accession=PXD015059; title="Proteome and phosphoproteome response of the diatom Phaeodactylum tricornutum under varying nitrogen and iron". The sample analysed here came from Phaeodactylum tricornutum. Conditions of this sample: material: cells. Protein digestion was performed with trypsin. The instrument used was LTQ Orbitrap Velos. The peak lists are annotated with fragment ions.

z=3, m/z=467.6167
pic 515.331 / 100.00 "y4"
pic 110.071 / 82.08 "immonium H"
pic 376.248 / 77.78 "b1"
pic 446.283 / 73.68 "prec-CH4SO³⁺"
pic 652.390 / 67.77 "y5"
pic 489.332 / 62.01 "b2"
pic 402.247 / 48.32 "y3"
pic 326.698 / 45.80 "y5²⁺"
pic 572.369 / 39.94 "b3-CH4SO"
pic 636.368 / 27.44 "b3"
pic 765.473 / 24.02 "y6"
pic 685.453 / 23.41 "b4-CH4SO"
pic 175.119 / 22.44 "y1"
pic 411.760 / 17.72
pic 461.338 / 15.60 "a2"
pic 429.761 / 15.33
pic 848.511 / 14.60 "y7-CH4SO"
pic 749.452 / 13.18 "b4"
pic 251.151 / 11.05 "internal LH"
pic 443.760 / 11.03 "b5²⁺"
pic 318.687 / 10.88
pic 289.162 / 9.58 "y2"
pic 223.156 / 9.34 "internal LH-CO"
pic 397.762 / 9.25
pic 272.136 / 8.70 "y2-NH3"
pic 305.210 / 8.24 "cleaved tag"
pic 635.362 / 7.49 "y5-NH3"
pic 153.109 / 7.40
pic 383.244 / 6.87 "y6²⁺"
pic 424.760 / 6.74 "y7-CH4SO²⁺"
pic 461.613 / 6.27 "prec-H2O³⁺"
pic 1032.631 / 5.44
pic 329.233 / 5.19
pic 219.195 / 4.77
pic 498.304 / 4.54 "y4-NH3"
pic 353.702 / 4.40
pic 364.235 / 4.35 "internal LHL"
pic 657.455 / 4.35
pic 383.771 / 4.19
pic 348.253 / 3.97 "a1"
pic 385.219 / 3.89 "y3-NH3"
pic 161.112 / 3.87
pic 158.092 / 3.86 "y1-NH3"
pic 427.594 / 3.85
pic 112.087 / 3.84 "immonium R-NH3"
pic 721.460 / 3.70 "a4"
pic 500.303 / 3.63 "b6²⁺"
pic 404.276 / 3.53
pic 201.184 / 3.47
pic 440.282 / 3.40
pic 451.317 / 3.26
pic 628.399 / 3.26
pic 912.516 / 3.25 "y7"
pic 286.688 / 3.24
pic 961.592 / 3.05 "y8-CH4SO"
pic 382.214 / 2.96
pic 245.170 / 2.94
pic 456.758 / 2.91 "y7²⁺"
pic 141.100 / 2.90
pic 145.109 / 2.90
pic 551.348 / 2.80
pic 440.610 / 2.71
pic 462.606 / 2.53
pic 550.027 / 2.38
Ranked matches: {"(+304.21)-AIM(+15.99)LHLLNR": "confident, 99%"}
PTMs: an iTRAQ 8-plex tag on the N-terminus and oxidation on M3
Chemical formula: C55[13C]7H109N18[15N]O15S
Mass error: +0.4 ppm
Matched intensity: 86%
Bonds covered: 8 of 8
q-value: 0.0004
Source protein: Beta-adaptin appendage C-terminal subdomain domain-containing protein (AP4beta, B7G374)
Observed mass: 1399.828 Da
Residues the ladder does not order: none